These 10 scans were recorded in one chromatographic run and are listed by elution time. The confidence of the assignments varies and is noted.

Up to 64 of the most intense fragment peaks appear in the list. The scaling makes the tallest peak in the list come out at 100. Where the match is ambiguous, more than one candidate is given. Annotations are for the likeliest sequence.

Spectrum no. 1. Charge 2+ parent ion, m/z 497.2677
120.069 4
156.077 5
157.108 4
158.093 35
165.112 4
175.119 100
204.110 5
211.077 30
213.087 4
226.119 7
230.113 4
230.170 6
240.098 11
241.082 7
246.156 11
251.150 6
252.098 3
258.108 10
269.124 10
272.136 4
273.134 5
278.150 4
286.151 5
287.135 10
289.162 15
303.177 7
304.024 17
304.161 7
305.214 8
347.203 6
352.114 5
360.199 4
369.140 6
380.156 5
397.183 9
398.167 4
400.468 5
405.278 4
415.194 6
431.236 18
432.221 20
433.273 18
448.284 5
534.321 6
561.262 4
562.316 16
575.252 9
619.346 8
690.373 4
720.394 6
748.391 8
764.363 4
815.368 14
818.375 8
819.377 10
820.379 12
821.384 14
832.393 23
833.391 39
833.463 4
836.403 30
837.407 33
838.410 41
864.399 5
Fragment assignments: none
Plausible peptides: no confident match

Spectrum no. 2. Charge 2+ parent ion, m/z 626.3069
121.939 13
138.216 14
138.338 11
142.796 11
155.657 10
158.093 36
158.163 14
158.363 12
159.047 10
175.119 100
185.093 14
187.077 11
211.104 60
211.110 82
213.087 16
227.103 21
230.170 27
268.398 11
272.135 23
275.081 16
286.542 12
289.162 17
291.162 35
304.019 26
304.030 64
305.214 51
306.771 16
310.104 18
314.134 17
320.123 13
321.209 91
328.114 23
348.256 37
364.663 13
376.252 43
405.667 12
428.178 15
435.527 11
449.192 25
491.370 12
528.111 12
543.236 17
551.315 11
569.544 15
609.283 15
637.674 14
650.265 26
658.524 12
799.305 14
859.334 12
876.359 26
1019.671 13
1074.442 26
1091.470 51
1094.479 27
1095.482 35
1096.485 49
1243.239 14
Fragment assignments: y1 (175.119) | y2 (289.162) | y3 (449.192) | y5 (650.265) | y7 (876.359) | b1 (376.252) | y1-NH3 (158.093) | y2-NH3 (272.135) | y7-NH3 (859.334) | a1 (348.256) | int. PES (314.134) | int. PESN (428.178) | cleaved tag (305.214)
Plausible peptides:
* (+304.21)-APESNC(+57.02)NR (confidence 75%)
* other (confidence 25%)

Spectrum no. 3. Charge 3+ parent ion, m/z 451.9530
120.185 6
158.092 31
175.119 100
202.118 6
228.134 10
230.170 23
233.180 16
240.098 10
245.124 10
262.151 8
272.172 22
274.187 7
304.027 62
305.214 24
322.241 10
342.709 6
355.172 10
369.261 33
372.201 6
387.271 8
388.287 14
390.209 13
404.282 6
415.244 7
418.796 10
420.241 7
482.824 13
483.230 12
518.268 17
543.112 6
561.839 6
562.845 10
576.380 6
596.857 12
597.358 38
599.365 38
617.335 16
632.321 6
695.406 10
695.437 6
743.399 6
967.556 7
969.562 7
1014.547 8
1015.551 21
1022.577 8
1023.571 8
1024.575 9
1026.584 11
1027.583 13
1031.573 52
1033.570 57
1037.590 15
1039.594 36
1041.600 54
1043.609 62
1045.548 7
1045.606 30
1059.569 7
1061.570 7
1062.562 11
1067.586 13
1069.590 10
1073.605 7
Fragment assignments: y1 (175.119) | y2 (262.151) | y5 (518.268) | y6 (617.335) | b1(2+) (369.261) | b2(2+) (418.796) | y1-NH3 (158.092) | y2-NH3 (245.124) | cleaved tag (305.214)
Plausible peptides:
* (+304.21)-K(+304.21)VAQGSR (confidence 35%)
* (+304.21)-K(+304.21)VQAGSR (confidence 10%)
* (+304.21)-K(+304.21)VAGQSR (confidence 5%)
* other (confidence 50%)
The order of two neighbouring residues is in doubt.

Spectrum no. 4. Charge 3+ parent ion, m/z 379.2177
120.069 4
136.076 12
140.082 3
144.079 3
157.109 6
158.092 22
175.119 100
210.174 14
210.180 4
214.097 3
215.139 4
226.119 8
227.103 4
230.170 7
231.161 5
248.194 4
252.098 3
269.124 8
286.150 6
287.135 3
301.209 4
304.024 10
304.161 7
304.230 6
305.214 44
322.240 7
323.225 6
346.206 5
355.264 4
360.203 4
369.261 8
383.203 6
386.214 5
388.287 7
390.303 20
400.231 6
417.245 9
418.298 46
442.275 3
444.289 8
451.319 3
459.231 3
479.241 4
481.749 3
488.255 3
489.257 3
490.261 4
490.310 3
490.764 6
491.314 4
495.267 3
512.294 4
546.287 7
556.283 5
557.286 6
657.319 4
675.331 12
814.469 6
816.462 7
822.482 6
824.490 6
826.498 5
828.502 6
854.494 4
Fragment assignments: none
Plausible peptides: none found

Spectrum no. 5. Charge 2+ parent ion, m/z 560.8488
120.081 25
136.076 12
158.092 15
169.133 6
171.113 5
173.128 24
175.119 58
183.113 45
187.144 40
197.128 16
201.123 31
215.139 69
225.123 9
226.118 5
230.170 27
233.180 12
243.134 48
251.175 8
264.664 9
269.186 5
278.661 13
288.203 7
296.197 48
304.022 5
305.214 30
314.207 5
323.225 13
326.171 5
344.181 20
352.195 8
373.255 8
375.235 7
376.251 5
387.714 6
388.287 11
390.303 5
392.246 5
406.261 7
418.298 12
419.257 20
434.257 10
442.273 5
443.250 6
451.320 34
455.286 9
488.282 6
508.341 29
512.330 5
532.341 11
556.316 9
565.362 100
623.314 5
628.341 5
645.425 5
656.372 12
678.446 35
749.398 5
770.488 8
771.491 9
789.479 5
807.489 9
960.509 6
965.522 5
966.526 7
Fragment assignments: none
Plausible peptides: none found

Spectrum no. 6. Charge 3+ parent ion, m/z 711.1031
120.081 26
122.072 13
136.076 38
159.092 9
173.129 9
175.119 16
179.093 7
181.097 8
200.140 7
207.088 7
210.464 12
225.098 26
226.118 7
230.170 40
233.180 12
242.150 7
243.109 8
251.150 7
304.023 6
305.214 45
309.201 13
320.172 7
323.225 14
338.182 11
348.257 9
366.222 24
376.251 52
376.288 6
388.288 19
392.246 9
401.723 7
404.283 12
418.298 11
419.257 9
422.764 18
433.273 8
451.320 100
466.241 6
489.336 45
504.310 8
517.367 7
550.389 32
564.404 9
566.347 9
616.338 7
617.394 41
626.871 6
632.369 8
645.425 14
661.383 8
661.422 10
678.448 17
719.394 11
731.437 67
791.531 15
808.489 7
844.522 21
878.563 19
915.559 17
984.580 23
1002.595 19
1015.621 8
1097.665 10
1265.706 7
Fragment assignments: none
Plausible peptides: unidentified

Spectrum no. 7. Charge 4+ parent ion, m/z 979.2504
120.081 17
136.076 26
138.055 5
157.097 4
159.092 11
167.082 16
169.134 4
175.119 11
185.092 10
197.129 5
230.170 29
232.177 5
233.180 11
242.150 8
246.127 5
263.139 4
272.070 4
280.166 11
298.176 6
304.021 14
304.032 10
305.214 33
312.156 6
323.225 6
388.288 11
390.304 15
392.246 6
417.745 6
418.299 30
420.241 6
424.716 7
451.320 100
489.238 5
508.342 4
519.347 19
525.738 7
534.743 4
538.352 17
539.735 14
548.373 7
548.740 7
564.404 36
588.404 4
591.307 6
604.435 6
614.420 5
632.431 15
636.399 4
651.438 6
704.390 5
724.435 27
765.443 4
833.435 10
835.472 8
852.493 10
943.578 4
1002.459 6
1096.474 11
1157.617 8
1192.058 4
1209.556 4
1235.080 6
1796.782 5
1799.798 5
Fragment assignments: none
Plausible peptides: no peptide assigned

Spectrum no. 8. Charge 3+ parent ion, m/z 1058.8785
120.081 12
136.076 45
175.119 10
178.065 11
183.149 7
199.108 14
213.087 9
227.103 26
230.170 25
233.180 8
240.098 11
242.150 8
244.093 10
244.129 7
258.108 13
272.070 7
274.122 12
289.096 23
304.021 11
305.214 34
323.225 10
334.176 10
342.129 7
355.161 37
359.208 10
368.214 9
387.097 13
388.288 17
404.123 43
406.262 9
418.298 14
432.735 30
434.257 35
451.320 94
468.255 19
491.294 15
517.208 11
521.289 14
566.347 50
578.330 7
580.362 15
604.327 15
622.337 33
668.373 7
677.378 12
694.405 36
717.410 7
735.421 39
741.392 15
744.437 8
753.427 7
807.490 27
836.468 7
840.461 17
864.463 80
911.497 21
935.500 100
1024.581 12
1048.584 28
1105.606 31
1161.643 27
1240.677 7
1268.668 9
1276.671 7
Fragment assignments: y1 (451.320) | y2 (566.347) | b1 (406.262) | b2 (521.289) | b4 (735.421) | b5 (864.463) | b7 (1105.606) | b4-H2O (717.410) | a5 (836.468) | int. QC(+57.02)D (404.123) | int. IQC(+57.02)D (517.208) | Y immonium (136.076) | cleaved tag (305.214)
Plausible peptides:
* (+304.21)-TDLTEIQC(+57.02)DMSDVNSK(+304.21)YDK(+304.21) (confidence 65%)
* (+304.21)-TDTLEIQC(+57.02)DMSDVNSK(+304.21)YDK(+304.21) (confidence 25%)
The order of two neighbouring residues is in doubt.

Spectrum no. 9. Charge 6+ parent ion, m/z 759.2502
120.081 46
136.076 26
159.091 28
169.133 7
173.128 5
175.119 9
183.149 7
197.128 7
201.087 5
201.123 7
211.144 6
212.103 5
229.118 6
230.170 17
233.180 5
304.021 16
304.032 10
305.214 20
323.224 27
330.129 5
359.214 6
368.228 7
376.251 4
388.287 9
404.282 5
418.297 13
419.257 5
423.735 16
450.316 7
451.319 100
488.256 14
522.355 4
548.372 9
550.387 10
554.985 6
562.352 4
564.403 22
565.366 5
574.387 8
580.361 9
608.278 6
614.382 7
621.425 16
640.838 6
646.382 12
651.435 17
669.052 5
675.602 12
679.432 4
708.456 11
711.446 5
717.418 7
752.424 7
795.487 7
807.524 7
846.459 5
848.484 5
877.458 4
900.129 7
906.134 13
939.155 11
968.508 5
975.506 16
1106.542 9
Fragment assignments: none
Plausible peptides: unassigned

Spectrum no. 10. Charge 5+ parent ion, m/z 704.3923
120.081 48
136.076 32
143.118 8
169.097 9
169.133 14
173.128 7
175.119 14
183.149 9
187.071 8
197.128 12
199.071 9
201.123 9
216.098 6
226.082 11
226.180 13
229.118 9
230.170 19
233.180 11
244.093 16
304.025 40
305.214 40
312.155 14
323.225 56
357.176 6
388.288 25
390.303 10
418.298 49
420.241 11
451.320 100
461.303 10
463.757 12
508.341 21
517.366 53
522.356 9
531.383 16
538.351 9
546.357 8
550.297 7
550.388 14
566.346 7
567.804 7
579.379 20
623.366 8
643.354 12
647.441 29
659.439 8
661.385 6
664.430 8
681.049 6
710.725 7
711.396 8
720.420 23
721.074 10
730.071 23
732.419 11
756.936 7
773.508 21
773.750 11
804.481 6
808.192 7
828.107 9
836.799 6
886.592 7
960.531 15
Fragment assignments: none
Plausible peptides: not identified

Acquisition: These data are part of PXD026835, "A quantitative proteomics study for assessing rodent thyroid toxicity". Species: Rattus norvegicus. Tissue lysed in RIPA buffer with inhibitors; SP3 digestion with trypsin; TMTpro 16-plex labelling; two fractions; nano-LC (UltiMate 3000, NanoMate ESI) on Q Exactive HF, top-15 data-dependent acquisition. Experimental condition: strain: Wistar (RjHan:WI), male; material: liver; fraction: 2. Enzyme used for proteolysis: trypsin. The instrument in this experiment was Q Exactive HF; ions were fragmented by HCD.